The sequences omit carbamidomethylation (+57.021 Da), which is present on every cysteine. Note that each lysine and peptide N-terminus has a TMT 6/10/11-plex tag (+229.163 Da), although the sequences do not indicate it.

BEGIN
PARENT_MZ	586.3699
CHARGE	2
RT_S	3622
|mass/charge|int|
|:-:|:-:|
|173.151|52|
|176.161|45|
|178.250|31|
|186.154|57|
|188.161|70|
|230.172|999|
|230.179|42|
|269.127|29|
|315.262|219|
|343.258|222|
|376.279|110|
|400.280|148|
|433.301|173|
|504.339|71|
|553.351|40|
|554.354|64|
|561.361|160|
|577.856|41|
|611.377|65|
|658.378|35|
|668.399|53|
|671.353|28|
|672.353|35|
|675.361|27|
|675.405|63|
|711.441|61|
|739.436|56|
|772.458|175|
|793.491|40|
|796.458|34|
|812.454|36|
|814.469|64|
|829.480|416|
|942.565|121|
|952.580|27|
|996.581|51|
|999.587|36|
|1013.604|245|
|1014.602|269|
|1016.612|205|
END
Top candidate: LGPNGAGK
Posterior probability: 50%
Other candidates: IGPNGAGK, probability 50%
Mass alone cannot separate the I and L versions.
Peak identities for the leading candidate: tag ion = 230.17, y7 = 829.48, b1 = 343.26, a1 = 315.26, y6 = 772.46, y2 = 433.30, y4 = 561.36, b2 = 400.28, y1 = 376.28, y3 = 504.34, b4 = 611.38, y5 = 675.41, a6 = 711.44, b6 = 739.44, b5 = 668.40, precursor-NH3(2+) = 577.86, y7-NH3 = 812.45, y5-NH3 = 658.38, b7 = 796.46, int GPN = 269.13

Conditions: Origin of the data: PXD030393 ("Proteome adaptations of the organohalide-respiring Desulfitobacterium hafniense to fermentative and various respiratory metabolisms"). Sample: Desulfitobacterium hafniense DCB-2. Digestion protease: trypsin. These are HCD spectra acquired on Orbitrap Fusion Lumos.